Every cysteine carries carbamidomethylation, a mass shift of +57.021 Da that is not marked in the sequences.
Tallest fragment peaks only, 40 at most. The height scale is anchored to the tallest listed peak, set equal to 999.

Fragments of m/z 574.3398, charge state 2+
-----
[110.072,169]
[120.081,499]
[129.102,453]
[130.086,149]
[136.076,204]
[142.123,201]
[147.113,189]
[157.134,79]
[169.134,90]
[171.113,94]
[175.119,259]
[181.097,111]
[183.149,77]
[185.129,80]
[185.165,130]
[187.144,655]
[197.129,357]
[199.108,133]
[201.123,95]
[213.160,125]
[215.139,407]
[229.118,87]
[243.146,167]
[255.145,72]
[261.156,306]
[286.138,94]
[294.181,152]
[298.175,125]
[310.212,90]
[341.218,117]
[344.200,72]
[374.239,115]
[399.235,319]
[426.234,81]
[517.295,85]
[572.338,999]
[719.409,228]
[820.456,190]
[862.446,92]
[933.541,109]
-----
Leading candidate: ITLTFPTINK
Estimated probability: 0.99
Theoretical neutral mass: 1146.6649 Da
Protein match: 6-phosphogluconolactonase (LOC118279364, A0A2H1WMK7)
Protein positions: 173-182
Taxon: Spodoptera frugiperda
Observed mass: 1146.665 Da
Order not fixed by the main ion series: I1-T2, P6-T7
Ion assignments: imm(F) = 120.08, y1-H2O = 129.10, y1-NH3 = 130.09, y1 = 147.11, PT-CO internal = 171.11, PT-H2O internal = 181.10, a2 = 187.14, b2-H2O = 197.13, PT internal = 199.11, b2 = 215.14, y2-H2O = 243.15, y2 = 261.16, b3-H2O = 310.21, y3 = 374.24, PTIN internal = 426.23, y5 = 572.34, y6 = 719.41, y7 = 820.46, y8 = 933.54

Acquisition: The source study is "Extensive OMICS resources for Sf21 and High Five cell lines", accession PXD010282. Organisms in this study: Spodoptera frugiperda and Trichoplusia ni. Recorded for this sample: strain: Sf21; material: cells; extract: tryptic peptides, high pH reversed-phase prefractionated; method: MaxQuant Andromeda peak list, HCD FTMS. Enzymatic digestion was performed using trypsin. Processing: isotope clusters collapsed and converted to charge 1; other peaks left as measured.